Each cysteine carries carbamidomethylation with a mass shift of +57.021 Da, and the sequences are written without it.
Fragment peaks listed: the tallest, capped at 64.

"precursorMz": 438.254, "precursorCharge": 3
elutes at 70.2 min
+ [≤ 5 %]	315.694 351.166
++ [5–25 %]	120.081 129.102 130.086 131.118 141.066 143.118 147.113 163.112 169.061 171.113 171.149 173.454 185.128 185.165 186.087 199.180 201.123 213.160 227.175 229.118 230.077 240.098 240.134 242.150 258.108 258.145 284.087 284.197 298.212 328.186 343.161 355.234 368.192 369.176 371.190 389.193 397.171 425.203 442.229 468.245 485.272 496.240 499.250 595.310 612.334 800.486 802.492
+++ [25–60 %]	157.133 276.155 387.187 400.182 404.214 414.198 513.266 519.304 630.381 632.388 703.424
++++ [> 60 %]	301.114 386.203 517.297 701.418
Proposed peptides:
  ANDIVVALLQEK (prob. 0.99)
Modifications: none | Monoisotopic mass: 1311.7398 Da | Backbone bonds with an ion: 10 of 11 | Protein: Isoleucine--tRNA ligase (ileS, Q8XA49) | Organism: Escherichia coli | Neutral mass: 1311.740 Da
Assigned peaks:
b(3) 301.114
y(4) 517.297
y(6) 701.418
y(3)-H2O 386.203
y(5) 630.381
b(4) 414.198
b(5) 513.266
y(3)-NH3 387.187
y(2) 276.155
y(3) 404.214
int. AL-CO 157.133
y(2)-H2O 258.145
int. LQ 242.150
int. DI-CO 201.123
b(2) 186.087
int. NDI 343.161
a(5) 485.272
b(4)-NH3 397.171
y(7) 800.486
int. ND 230.077
int. AL 185.128
b(5)-NH3 496.240
int. QE 258.108
int. DI 229.118
int. DIV 328.186
int. VA 171.113
int. LL-CO 199.180
y(1)-H2O 129.102
y(1) 147.113
b(2)-NH3 169.061
int. VA-CO 143.118
int. LQE 371.190
int. NDIV 442.229
b(6) 612.334
b(3)-NH3 284.087
int. IV 213.160
int. LL 227.175
int. QE-H2O 240.098
b(6)-NH3 595.310
y(1)-NH3 130.086
int. LLQ 355.234
int. ALL 298.212
int. VAL 284.197
int. IV-CO 185.165
y(5) 2+ 315.694

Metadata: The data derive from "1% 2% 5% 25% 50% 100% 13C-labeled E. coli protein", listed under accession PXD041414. The sample was sourced from Escherichia coli. Sample conditions: material: cells; medium: M9 minimal medium with glucose; extract: TCA-acetone protein extract, FASP tryptic digest; treatment: 13C-glucose labelling; dose: 5% 13C atom abundance. Proteins were proteolysed with trypsin. Acquisition details: instrument Orbitrap Fusion, fragmentation HCD.